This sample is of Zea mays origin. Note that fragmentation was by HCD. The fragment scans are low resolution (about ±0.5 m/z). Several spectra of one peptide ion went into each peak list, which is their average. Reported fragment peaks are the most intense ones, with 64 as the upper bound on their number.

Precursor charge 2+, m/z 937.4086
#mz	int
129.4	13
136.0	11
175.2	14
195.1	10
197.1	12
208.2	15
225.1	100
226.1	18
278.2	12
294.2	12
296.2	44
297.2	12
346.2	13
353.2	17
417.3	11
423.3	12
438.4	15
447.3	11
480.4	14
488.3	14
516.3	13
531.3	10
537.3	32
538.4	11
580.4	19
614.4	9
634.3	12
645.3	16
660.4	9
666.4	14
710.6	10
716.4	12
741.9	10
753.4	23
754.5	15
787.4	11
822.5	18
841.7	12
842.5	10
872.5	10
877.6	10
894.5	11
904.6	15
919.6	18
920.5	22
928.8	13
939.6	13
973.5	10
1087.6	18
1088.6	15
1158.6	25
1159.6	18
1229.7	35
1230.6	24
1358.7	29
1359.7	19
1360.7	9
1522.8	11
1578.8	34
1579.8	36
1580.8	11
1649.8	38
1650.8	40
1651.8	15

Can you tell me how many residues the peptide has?
17 residues long.

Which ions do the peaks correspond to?
136.0 (Y immonium), 175.2 (y1), 197.1 (a2), 225.1 (b2), 278.2 (b3-H2O), 296.2 (b3), 346.2 (y3), 353.2 (b4), 417.3 (y4), 488.3 (a5), 516.3 (b5), 580.4 (y5), 645.3 (b6), 716.4 (b7), 787.4 (b8), 872.5 (y7), 973.5 (y8), 1087.6 (y9), 1088.6 (y9 iso1), 1158.6 (y10), 1159.6 (y10 iso1), 1229.7 (y11), 1230.6 (y11 iso1), 1358.7 (y12), 1359.7 (y12 iso1), 1578.8 (y14), 1579.8 (y14 iso1), 1649.8 (y15), 1650.8 (y15 iso1)

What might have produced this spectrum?
- SHAGYEAANTYEYAGNR - 99%

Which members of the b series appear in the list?
b2, b3, b4, b5, b6, b7 and b8.